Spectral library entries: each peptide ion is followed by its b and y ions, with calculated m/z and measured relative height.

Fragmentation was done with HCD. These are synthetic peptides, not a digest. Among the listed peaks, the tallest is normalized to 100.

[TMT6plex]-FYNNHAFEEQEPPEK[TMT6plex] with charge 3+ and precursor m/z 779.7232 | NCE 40
(301.69,15%) [y3²⁺]; (350.22,8%) [y4²⁺]; (376.28,42%) [y1]; (377.24,17%) [b1]; (453.23,43%) [b5²⁺]
(488.75,28%) [b6²⁺]; (505.32,18%) [y2]; (540.30,12%) [b2]; (543.29,8%) [y7²⁺]; (562.28,9%) [b7²⁺]
(602.37,68%) [y3]; (626.80,7%) [b8²⁺]; (654.34,32%) [b3]; (691.32,2%) [b9²⁺]; (699.42,67%) [y4]
(768.39,100%) [b4]; (828.47,3%) [y5]; (905.45,14%) [b5]; (976.48,6%) [b6]; (1123.55,2%) [b7]
(1252.59,1%) [b8]

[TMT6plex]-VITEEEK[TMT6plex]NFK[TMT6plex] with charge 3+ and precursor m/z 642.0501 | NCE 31
(329.24,68%) [b1]; (376.28,20%) [y1]; (442.32,31%) [b2]; (497.83,49%) [y4²⁺]; (523.34,20%) [y2]
(543.37,9%) [b3]; (562.35,41%) [y5²⁺]; (626.87,34%) [y6²⁺]; (637.39,31%) [y3]; (644.38,29%) [b7²⁺]
(672.41,17%) [b4]; (691.39,17%) [y7²⁺]; (701.40,17%) [b8²⁺]; (741.91,42%) [y8²⁺]; (774.94,7%) [b9²⁺]
(798.46,100%) [y9²⁺]; (801.46,17%) [b5]; (930.50,12%) [b6]

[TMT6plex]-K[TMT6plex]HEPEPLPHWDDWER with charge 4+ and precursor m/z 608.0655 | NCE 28
(175.12,7%) [y1]; (392.90,36%) [b6³⁺]; (427.27,29%) [b3²⁺]; (430.59,7%) [b7³⁺]; (490.24,14%) [y3]
(508.63,21%) [b9³⁺]; (522.22,7%) [y7²⁺]; (540.32,64%) [b5²⁺]; (570.75,43%) [y8²⁺]; (588.84,14%) [b6²⁺]
(609.00,7%) [b11³⁺]; (645.38,100%) [b7²⁺]; (647.34,14%) [b12³⁺]; (675.81,14%) [y10²⁺]; (720.29,14%) [y5]
(906.37,29%) [y6]

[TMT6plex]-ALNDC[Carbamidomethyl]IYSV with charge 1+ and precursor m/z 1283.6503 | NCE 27
(301.21,16%) [b1]; (414.29,23%) [b2]; (528.33,22%) [b3]; (643.36,91%) [b4]; (803.39,58%) [b5]
(916.48,100%) [b6]; (983.45,3%) [y8]; (1079.54,77%) [b7]; (1166.57,40%) [b8]

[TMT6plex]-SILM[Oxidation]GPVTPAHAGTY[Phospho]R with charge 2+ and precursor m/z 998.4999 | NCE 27
(175.12,21%) [y1]; (317.20,33%) [b1]; (418.15,6%) [y2]; (430.29,58%) [b2]; (519.20,6%) [y3]
(543.37,58%) [b3]; (576.22,34%) [y4]; (647.25,42%) [y5]; (690.41,53%) [b4]; (747.43,30%) [b5]
(784.31,27%) [y6]; (840.40,11%) [y15²⁺]; (855.35,10%) [y7]; (943.55,40%) [b7]; (952.40,100%) [y8]
(1044.60,63%) [b8]; (1053.45,45%) [y9]; (1212.69,16%) [b10]; (1249.57,29%) [y11]; (1306.59,39%) [y12]
(1349.74,22%) [b11]; (1420.78,14%) [b12]; (1453.63,24%) [y13]; (1566.71,17%) [y14]

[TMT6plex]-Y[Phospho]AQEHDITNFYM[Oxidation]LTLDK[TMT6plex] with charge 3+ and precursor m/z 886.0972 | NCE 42
(376.28,53%) [y1]; (469.70,28%) [b5²⁺]; (473.20,8%) [b1]; (491.30,19%) [y2]; (527.22,100%) [b6²⁺]
(544.24,7%) [b2]; (583.76,13%) [b7²⁺]; (604.39,15%) [y3]; (634.28,2%) [b8²⁺]; (672.30,20%) [b3]
(691.30,8%) [b9²⁺]; (705.43,20%) [y4]; (764.84,5%) [b10²⁺]; (801.34,32%) [b4]; (818.52,11%) [y5]
(938.40,5%) [b5]; (1053.42,7%) [b6]

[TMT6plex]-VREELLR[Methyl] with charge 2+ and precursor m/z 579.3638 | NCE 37
(189.13,100%) [y1]; (302.22,14%) [y2]; (329.24,6%) [b1]; (372.22,9%) [b4²⁺]; (415.30,12%) [y3]
(428.76,5%) [b5²⁺]; (485.30,6%) [b6²⁺]; (544.35,6%) [y4]; (614.38,3%) [b3]; (673.39,8%) [y5]
(743.42,13%) [b4]; (829.49,2%) [y6]; (856.51,9%) [b5]; (969.59,20%) [b6]

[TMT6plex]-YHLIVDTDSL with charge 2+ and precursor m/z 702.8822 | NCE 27
(110.07,1%) [imm. H]; (132.10,2%) [y1]; (219.13,16%) [y2]; (334.16,4%) [y3]; (393.23,2%) [b1]
(428.27,19%) [b5²⁺]; (435.21,5%) [y4]; (485.78,40%) [b6²⁺]; (530.29,13%) [b2]; (536.31,16%) [b7²⁺]
(550.24,6%) [y5]; (593.82,100%) [b8²⁺]; (637.33,61%) [b9²⁺]; (643.38,26%) [b3]; (649.30,7%) [y6]
(756.46,47%) [b4]; (855.53,31%) [b5]; (970.56,17%) [b6]; (1071.60,4%) [b7]; (1186.63,6%) [b8]